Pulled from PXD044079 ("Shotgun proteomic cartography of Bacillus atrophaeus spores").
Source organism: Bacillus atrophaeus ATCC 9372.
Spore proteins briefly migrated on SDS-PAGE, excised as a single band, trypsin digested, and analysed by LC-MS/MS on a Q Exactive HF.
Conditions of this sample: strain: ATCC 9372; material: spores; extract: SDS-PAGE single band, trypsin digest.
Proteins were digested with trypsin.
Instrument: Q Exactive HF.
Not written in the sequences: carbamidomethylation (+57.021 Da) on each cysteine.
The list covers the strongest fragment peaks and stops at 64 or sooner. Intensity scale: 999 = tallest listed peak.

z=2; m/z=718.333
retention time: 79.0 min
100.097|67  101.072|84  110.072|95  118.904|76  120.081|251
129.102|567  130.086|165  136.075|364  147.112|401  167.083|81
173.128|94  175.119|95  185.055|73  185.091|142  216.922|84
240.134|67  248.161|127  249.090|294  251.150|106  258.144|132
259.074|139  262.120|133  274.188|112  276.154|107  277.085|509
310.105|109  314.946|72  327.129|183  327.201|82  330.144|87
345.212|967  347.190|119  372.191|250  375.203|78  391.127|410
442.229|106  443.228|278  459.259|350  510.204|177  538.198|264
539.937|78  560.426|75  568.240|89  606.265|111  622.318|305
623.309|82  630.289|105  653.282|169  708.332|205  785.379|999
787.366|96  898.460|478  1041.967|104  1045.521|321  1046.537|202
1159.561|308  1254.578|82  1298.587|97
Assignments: 785.38 = y(6), 345.21 = y(3), 129.10 = y(1)-H2O, 277.09 = b(2), 898.46 = y(7), 391.13 = b(3), 147.11 = y(1), 136.08 = imm. Y, 459.26 = y(4), 1045.52 = y(8), 1159.56 = y(9), 622.32 = y(5), 249.09 = a(2), 538.20 = b(4), 120.08 = imm. F, 327.13 = b(3)-CH4SO, 130.09 = y(1)-NH3, 259.07 = b(2)-H2O, 262.12 = internal-NF, 248.16 = y(2), 442.23 = y(4)-NH3, 327.20 = y(3)-H2O, 375.20 = internal-NFI
Candidates:
- M(ox)ENFIYYNPTK - 0.99
PTMs: oxidation on M1 | Elemental formula: C66H94N14O20S | Calculated monoisotopic mass: 1434.6490 Da | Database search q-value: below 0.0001 | From protein: YugK (BATR1942_13525, A0ABM5M0D3) | Protein's organism: Bacillus atrophaeus